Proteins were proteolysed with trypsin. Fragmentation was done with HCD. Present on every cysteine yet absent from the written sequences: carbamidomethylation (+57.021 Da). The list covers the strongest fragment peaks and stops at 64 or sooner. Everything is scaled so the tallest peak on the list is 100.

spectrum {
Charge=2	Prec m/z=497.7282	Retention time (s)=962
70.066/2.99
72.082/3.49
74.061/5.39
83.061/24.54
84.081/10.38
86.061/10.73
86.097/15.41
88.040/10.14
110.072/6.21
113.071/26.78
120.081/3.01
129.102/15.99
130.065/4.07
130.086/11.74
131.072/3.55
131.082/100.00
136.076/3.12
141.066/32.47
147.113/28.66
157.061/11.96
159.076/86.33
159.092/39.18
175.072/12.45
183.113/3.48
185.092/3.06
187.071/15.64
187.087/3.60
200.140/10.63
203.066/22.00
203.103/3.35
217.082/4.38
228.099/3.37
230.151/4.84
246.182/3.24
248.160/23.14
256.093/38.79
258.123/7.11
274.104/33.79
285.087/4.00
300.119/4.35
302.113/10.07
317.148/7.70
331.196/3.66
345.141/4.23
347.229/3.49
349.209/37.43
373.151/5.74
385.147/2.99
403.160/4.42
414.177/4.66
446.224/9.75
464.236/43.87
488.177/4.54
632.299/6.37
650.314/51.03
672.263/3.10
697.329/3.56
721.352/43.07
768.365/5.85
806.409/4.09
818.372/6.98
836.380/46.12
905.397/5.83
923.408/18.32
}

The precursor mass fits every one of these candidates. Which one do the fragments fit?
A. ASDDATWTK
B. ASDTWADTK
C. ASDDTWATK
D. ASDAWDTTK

D

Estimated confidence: very high
Peaks accounted for: 74.061 immonium T; 84.081 immonium K-NH3; 88.040 immonium D; 129.102 y1-H2O+; 130.086 y1-NH3+; 131.082 a2+; 141.066 b2-H2O+; 147.113 y1+; 159.076 b2+; 159.092 immonium W; 175.072 int. SD-CO; 185.092 int. TT-H2O; 187.071 int. DA; 203.066 int. SD; 203.103 int. TT; 217.082 int. DT; 230.151 y2-H2O+; 248.160 y2+; 256.093 b3-H2O+; 258.123 int. AW; 274.104 b3+; 302.113 int. WD; 317.148 y5-NH3++; 331.196 y3-H2O+; 345.141 b4+; 349.209 y3+; 373.151 int. DAW; 403.160 int. WDT; 446.224 y4-H2O+; 464.236 y4+; 488.177 int. DAWD; 632.299 y5-H2O+; 650.314 y5+; 721.352 y6+; 818.372 y7-H2O+; 836.380 y7+; 905.397 y8-H2O+; 923.408 y8+